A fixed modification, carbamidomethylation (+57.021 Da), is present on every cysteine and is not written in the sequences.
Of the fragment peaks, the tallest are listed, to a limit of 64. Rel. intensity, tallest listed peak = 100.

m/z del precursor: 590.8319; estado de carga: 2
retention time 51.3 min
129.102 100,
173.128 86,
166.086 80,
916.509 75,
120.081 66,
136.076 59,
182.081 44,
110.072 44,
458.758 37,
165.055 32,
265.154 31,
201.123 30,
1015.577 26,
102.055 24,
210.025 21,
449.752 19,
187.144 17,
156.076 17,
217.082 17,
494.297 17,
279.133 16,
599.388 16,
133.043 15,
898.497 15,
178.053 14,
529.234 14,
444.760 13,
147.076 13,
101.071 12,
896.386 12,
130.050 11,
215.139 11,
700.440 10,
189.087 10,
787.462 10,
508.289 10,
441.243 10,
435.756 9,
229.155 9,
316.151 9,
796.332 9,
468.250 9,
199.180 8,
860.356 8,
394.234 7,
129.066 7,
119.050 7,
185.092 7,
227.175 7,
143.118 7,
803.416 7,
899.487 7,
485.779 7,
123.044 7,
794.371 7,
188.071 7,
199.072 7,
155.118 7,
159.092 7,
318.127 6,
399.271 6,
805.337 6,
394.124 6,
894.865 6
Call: KKAASITSEVF
Assignment confidence: 99%
Modified residues: none; Elemental formula: C53H89N13O17; Mass error: -0.6 ppm; Share of listed intensity explained: 36%; Backbone bonds with an ion: 6 of 10; From protein: FACT complex subunit SPT16 (SUPT16H, Q9Y5B9); Protein positions: 184-194; Cleavage: one end was not made by the enzyme; Residues whose order the peaks leave open: K1-A4, S5-I6
Peak annotations: 102.055 = E immonium; 120.081 = F immonium; 166.086 = y1; 265.154 = y2; 316.151 = SEV internal; 318.127 = TSE internal; 394.234 = b8 2+; 399.271 = b4; 449.752 = b9-H2O 2+; 458.758 = b9 2+; 508.289 = b10 2+; 599.388 = b6; 700.440 = b7; 787.462 = b8; 898.497 = b9-H2O; 899.487 = b9-NH3; 916.509 = b9; 1015.577 = b10

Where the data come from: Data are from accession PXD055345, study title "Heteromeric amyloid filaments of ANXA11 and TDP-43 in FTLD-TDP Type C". The origin of the sample is Homo sapiens. Sample conditions: material: prefrontal cortex, sarkosyl-insoluble filament extract; clinical group: FTLD-TDP type C; extract: sarkosyl-insoluble, chymotrypsin digest; fraction: 3. Digestion enzyme: chymotrypsin. The instrument in this experiment was Q Exactive Plus; ions were fragmented by HCD.